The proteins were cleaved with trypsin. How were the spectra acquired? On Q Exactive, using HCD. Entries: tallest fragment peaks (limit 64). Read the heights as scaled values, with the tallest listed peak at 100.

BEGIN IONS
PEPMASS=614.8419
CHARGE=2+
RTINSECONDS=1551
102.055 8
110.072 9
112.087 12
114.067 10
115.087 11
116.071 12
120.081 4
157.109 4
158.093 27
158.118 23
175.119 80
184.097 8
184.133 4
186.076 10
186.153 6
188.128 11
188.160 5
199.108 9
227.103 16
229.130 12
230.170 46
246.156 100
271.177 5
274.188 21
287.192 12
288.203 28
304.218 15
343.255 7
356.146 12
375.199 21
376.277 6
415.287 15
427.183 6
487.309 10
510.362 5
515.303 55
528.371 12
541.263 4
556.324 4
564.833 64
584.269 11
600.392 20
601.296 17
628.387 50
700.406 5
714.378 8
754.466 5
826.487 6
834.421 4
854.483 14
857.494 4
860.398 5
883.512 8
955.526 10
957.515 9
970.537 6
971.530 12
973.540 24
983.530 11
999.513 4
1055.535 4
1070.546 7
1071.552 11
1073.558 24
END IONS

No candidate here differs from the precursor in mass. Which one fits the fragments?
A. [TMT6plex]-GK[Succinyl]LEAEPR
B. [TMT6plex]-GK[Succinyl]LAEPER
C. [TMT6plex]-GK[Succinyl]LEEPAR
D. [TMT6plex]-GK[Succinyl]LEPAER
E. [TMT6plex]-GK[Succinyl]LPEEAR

E

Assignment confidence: 90%
Fragment ions:
immonium E 102.055
immonium R-NH3 112.087
y1-H2O 157.109
y1-NH3 158.093
y1 175.119
internal PE-CO 199.108
internal PE 227.103
y2-NH3 229.130
whole tag 230.170
y2 246.156
b1 287.192
internal PEE 356.146
y3 375.199
internal PEEA 427.183
a2 487.309
b2 515.303
y5-NH3 584.269
a3 600.392
y5 601.296
b3 628.387
y6 714.378
a5 826.487
b5 854.483
a6 955.526
b6 983.530